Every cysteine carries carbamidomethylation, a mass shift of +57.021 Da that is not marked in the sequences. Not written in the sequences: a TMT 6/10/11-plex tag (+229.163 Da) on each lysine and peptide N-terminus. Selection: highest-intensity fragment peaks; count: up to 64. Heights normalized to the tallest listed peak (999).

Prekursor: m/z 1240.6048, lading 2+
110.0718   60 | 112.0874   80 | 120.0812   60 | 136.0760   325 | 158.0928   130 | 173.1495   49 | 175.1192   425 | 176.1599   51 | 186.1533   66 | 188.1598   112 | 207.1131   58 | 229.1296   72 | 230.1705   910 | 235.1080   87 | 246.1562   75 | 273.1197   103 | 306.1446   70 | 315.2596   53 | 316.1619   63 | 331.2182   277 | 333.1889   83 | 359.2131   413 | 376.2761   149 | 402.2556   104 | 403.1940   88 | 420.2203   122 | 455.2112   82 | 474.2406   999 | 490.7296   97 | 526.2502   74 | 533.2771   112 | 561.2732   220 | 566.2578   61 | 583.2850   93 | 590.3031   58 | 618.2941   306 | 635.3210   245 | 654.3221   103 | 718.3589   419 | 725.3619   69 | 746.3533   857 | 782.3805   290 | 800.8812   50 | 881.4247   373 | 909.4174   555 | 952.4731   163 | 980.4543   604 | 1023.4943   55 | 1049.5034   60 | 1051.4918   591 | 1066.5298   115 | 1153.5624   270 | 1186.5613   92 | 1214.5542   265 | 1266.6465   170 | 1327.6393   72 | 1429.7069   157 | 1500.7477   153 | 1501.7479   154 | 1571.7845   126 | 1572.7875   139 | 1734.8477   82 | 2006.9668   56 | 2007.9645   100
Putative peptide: EDSGQYAAYISNAVGAAYSSAR
Confidence in the match: 0.99
Close rivals: none
Elemental formula: C104[13C]4H163N28[15N]O38
Calculated monoisotopic mass: 2479.1818 Da
Precursor mass error: +5.3 ppm
Matched intensity: 89%
Bonds covered: 19 of 21
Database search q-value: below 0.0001
Organism: Mus musculus
Observed mass: 2479.195 Da
Annotated peaks:
ion	m/z
Imm-R-NH3	112.0874
Imm-Y	136.0760
y1-NH3+	158.0928
y1+	175.1192
internal YA-CO	207.1131
y2-NH3+	229.1296
whole tag	230.1705
internal YA	235.1080
y2+	246.1562
internal SGQ	273.1197
internal YAA	306.1446
y3-NH3+	316.1619
a1+	331.2182
y3+	333.1889
b1+	359.2131
y4-NH3+	403.1940
y4+	420.2203
b2+	474.2406
a3+	533.2771
b3+	561.2732
y5-NH3+	566.2578
y5+	583.2850
a4+	590.3031
b4+	618.2941
y6+	654.3221
a5+	718.3589
y7+	725.3619
b5+	746.3533
y8+	782.3805
a6+	881.4247
b6+	909.4174
b7+	980.4543
a8+	1023.4943
y11-NH3+	1049.5034
b8+	1051.4918
y11+	1066.5298
y12+	1153.5624
a9+	1186.5613
b9+	1214.5542
y13+	1266.6465
b10+	1327.6393
y14+	1429.7069
y15+	1500.7477
y15+ isotope	1501.7479
y16+	1571.7845
y16+ isotope	1572.7875
y17+	1734.8477
y20+	2006.9668
y20+ isotope	2007.9645

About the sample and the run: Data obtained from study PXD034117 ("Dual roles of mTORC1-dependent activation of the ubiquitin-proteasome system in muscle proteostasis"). Taxonomy: Mus musculus. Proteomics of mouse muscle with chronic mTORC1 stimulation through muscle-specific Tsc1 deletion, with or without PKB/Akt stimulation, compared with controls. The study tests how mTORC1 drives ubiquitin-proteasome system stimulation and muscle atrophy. The peptides come from proteins digested with trypsin. Source instrument: Q Exactive HF.